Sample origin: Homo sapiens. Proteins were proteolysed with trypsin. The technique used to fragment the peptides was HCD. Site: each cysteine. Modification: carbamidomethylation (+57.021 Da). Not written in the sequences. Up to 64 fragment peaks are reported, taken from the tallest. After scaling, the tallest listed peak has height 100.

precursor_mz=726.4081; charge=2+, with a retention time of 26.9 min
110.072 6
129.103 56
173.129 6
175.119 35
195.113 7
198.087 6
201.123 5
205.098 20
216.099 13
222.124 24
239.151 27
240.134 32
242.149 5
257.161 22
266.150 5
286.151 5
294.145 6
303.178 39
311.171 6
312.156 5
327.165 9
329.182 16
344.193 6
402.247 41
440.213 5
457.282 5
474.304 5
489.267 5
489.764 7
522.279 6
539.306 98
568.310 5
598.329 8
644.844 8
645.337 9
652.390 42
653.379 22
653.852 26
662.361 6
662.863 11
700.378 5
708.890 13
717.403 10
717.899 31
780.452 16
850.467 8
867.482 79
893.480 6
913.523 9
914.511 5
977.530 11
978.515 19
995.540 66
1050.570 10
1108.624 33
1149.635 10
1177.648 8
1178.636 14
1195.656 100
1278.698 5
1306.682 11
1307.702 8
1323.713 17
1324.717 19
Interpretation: KQSLQSQIHVQR
Confidence: 0.99
Theoretical neutral mass: 1450.8005 Da; Backbone bonds with an ion: 11 of 11; Protein: Fc receptor-like protein 2 (FCRL2, Q96LA5); Protein positions: 188-199; Species: Homo sapiens; Precursor neutral mass: 1450.802 Da
Annotated peaks: 175.119: y1; 303.178: y2; 402.247: y3; 539.306: y4; 652.390: y5; 780.452: y6; 867.482: y7; 995.540: y8; 1108.624: y9; 1195.656: y10; 598.329: y10²⁺; 1323.713: y11; 662.361: y11²⁺; 257.161: b2; 344.193: b3; 457.282: b4; 1050.570: b9; 1149.635: b10; 286.151: y2-NH3; 522.279: y4-NH3; 977.530: y8-H2O; 978.515: y8-NH3; 489.267: y8-H2O²⁺; 489.764: y8-NH3²⁺; 1177.648: y10-H2O; 1178.636: y10-NH3; 1306.682: y11-NH3; 653.852: y11-NH3²⁺; 239.151: b2-H2O; 240.134: b2-NH3; 327.165: b3-NH3; 568.310: b5-NH3; 717.403: parent-H2O²⁺; 717.899: parent-NH3²⁺; 173.129: int. SL-CO; 198.087: int. QS-H2O; 201.123: int. SL; 216.099: int. QS; 242.149: int. LQ; 311.171: int. QSL-H2O; 329.182: int. QSL; 110.072: imm(H); 1324.717: y11 iso1